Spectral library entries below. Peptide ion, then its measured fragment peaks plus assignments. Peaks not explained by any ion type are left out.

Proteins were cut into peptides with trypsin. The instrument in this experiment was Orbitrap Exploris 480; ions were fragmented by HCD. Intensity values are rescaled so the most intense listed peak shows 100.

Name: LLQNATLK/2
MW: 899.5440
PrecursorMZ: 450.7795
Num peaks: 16
101.071 19 imm. Q
129.102 34 y1-H2O
130.086 12 y1-NH3
147.113 24 y1
199.181 100 a2
227.176 24 b2
260.197 6 y2
361.248 7 y3
394.238 7 y7²⁺
415.194 7 int(QNAT)
432.287 6 y4
546.326 23 y5
656.371 14 y6-H2O
657.358 40 y6-NH3
674.382 96 y6
787.469 39 y7
Match probability: 99%

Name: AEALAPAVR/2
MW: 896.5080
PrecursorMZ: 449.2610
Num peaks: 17
102.055 27 imm. E
141.102 14 int(AP-CO)
157.133 21 int(AL-CO)
158.093 7 y1-NH3
169.097 11 int(AP)
173.092 70 a2
175.119 53 y1
185.130 21 int(AL)
201.087 94 b2
221.642 7 y4²⁺
272.124 55 b3
274.187 14 y2
385.212 8 b4
442.278 80 y4
513.315 71 y5
626.399 49 y6
697.436 100 y7
Match probability: 99%

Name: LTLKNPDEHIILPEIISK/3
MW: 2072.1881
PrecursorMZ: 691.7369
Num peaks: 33
110.071 67 imm. H
129.102 69 y1-H2O
147.113 29 y1
187.144 32 a2
197.128 37 b2-H2O
215.139 46 b2
227.102 14 int(PE)
234.144 63 y2
242.185 19 int(LK)
267.108 18 int(EH)
310.212 18 b3-H2O
340.187 26 int(LPE)
347.229 22 y3
453.269 13 int(ILPE)
524.774 96 b9²⁺
570.361 19 b5
581.316 45 b10²⁺
637.859 28 b11²⁺
646.386 19 y11²⁺
686.407 89 y6
694.401 26 b12²⁺
752.422 22 y13²⁺
782.442 25 b7
799.494 51 y7
807.447 21 b14²⁺
809.444 29 y14²⁺
863.989 14 b15²⁺
873.494 23 y15²⁺
911.484 35 b8
912.581 100 y8
930.040 18 y16²⁺
1025.660 42 y9
1048.542 19 b9
Match probability: 99%

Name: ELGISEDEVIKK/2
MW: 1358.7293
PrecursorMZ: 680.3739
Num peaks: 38
102.055 5 a1
129.102 17 y1-H2O
130.086 5 y1-NH3
143.118 28 int(LG-CO)
147.112 18 y1
171.112 5 int(LG)
173.129 3 int(IS-CO)
183.112 3 int(IS-H2O)
201.123 9 int(IS)
215.138 61 a2
225.122 21 b2-H2O
229.117 5 int(EV)
242.185 4 int(IK)
243.133 19 b2
257.197 2 y2-H2O
258.144 4 int(GIS)
275.207 19 y2
282.144 7 b3-H2O
300.155 32 b3
385.244 10 a4
388.291 9 y3
395.227 7 b4-H2O
413.241 5 b4
461.149 3 int(SEDE)
474.254 3 y8²⁺
482.259 6 b5-H2O
487.360 4 y4
530.792 3 y9²⁺
559.306 12 y10²⁺
615.847 5 y11²⁺
671.367 23 prec-H2O²⁺
731.434 10 y6
855.369 3 b8-H2O
860.471 15 y7
929.489 4 y8-H2O
947.502 100 y8
1060.580 7 y9
1117.609 45 y10
Match probability: 99%